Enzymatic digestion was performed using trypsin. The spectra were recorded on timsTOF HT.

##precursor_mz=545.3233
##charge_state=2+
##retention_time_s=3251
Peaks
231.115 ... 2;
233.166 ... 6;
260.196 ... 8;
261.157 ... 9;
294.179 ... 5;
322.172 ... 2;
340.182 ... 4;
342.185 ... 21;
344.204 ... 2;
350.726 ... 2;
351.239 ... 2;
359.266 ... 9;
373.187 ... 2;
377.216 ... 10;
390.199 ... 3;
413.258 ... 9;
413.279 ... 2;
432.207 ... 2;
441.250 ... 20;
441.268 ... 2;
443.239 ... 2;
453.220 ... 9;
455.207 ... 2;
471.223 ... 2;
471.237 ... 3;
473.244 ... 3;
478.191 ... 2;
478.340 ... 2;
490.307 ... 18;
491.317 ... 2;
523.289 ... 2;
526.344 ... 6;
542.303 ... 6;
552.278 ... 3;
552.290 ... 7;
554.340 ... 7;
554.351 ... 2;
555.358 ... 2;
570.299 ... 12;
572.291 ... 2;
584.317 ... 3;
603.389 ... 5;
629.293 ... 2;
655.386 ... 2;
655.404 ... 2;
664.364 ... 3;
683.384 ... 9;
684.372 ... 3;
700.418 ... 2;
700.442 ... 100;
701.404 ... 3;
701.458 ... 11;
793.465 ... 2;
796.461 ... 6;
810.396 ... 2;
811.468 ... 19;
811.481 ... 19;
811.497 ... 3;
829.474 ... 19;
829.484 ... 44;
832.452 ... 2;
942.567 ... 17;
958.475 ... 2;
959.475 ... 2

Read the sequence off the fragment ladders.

The precursor sits at m/z 545.3233 with charge 2+, so the neutral mass is 1088.632 Da.

We read the y series from the C-terminus, starting from water plus a proton (19.018):
y2 260.196: +241.178 = a gap that fits K + L/I (order open)
y3 359.266: +99.070 = V
y4 490.307: +131.041 = M
y5 603.389: +113.082 = L/I
y6 700.442: +97.053 = P
y7 829.484: +129.042 = E
y8 942.567: +113.083 = L/I
What is left from the last y ion to MH+: 147.07 = F

b series, N-terminal end first, starting from the mass of a proton (1.007):
b2 261.157: +260.150 = a gap that fits F + L/I (order open)
b3 390.199: +129.042 = E

Partial sequence: FLEPLMV{241.178}. Each L may be isoleucine.

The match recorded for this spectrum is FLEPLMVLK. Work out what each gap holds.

- LK: calculated 241.179, observed 241.178
Calculated mass 1088.630 Da; observed 1088.632 Da.

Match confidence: confident, 99%
Peaks accounted for:
231.115	MV internal
233.166	a2
260.196	y2
261.157	b2
342.185	PLM internal
350.726	y6(2+)
359.266	y3
390.199	b3
441.250	PLMV internal
471.223	EPLM internal
490.307	y4
554.340	PLMVL internal
603.389	y5
700.442	y6
811.481	y7-H2O
829.484	y7
942.567	y8